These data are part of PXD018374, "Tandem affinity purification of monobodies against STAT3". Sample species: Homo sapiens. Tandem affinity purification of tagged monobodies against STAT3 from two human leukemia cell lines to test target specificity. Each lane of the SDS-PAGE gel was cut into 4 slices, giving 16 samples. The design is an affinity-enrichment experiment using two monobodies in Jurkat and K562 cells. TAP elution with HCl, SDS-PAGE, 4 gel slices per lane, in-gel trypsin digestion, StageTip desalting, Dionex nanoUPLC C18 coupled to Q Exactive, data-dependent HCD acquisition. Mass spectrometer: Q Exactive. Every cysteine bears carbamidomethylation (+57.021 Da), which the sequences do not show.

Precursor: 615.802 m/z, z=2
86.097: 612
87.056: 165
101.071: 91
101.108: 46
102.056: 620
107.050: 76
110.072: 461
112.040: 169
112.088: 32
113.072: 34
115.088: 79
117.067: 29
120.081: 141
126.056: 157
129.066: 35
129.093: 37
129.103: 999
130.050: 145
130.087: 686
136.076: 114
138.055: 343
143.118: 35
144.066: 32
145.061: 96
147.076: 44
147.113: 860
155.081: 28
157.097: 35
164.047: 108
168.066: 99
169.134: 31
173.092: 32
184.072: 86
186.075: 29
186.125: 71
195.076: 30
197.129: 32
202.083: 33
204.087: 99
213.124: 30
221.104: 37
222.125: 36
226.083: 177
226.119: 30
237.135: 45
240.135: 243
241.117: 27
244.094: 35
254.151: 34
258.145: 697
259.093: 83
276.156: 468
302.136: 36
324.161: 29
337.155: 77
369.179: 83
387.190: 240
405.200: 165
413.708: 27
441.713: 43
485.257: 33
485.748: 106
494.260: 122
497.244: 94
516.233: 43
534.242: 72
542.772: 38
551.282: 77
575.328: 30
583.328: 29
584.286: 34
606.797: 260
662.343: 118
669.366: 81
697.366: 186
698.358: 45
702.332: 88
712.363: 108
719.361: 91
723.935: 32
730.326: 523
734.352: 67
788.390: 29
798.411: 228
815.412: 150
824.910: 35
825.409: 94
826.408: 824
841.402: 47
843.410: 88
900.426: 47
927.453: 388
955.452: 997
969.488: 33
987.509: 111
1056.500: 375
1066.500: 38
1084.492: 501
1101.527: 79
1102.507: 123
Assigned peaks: y1 +K 147.113, y2 +E 276.156, y3 +E 405.200, y4 +E 534.242, y6 +SL 734.352, y8 +PR 987.509, y8^2 494.260, y9^2 +N 551.282, b1 +[Acetyl]-S 130.050, b2 +N 244.094, b4 +PR 497.244, b5 +S 584.286, b6 +L 697.366, b7 +E 826.408, b7^2 413.708, b8 +E 955.452, b9 +E 1084.492, y1-H2O 129.103, y1-NH3 130.087, y2-H2O 258.145, y3-H2O 387.190, y4-H2O 516.233, y8-H2O^2 485.257, y8-NH3^2 485.748, y9-NH3^2 542.772, b2-H2O 226.083, a1 102.056, a6 669.366, a7 798.411, a8 927.453, a9 1056.500, precursor-H2O^2 606.797, internal EE 259.093, internal PRSLE 583.328, internal PRSLEE 712.363, L/I immonium 86.097, N immonium 87.056, K immonium 101.108, R-NH3 immonium 112.088, b6 M+1 698.358
Peptide matches: {"[Acetyl]-SNPRSLEEEK": 0.99}
Modified residues: acetylation on the N-terminus
Chemical formula: C50H83N15O21
Intensity explained: 68%
Backbone bonds with an ion: 8 of 9
Organism: Homo sapiens